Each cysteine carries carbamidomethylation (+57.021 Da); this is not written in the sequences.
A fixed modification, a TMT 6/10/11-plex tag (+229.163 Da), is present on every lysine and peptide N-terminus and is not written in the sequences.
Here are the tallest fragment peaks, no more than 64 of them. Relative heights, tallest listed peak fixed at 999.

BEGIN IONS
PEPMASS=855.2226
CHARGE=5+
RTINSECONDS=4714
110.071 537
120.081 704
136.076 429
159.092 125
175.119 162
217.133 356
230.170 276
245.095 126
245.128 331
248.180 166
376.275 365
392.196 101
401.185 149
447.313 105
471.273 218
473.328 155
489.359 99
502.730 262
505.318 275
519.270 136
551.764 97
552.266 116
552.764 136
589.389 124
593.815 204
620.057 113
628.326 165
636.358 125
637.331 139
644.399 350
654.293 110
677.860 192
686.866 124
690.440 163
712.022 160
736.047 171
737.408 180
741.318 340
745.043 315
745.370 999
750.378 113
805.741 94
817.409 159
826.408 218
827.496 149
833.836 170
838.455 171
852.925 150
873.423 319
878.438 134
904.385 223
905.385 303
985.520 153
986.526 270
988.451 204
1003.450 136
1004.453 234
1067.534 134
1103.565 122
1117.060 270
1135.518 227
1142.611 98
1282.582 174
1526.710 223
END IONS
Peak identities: y1 175.12, y4 519.27, y6 745.37, y7 873.42, y8 988.45, y9 1135.52, y10 1282.58, y12 1526.71, b3 589.39, b4 690.44, b5 827.50, b7^2 471.27, b9^2 593.82, b10^2 637.33, b11^2 686.87, b18^2 1067.53, b18^3 712.02, b19^2 1117.06, b19^3 745.04, b21^3 826.41, b23^3 878.44, b10-H2O^2 628.33, b11-H2O^2 677.86, int(PF-CO) 217.13, int(PM[Oxidation]) 245.10, int(PF) 245.13, int(PFF) 392.20, int(GVPM[Oxidation]) 401.19, int(PFFFD) 654.29, H immonium 110.07, F immonium 120.08, whole tag 230.17
Sequence: LFVTHGGMNSVMEAVHHGVPM[Oxidation]VGIPFFFDQPENMVR
Probability: 95%
PTMs: oxidation on M21
Elemental formula: C190[13C]4H292N49[15N]O51S4
Calculated monoisotopic mass: 4271.0780 Da
Matched intensity: 57%
Backbone bonds with an ion: 19 of 35
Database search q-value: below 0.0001
From protein: UDP-glucuronosyltransferase 3A2 (Ugt3a2, Q8JZZ0)
Position in protein: 365-400
Species: Mus musculus
Observed mass: 4271.077 Da
Order not fixed by the main ion series: L1-V3, M8-N9, M12-G18, P20-M21, V22-G23, P25-F26, P31-E32, N33-V35

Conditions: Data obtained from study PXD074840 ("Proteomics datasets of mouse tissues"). Origin (species): Mus musculus. Conditions of this sample: strain: C57BL/6N; sex: male and female mixed in TMT set. Proteolysis: trypsin. Which instrument and fragmentation? Orbitrap Exploris 240 and HCD.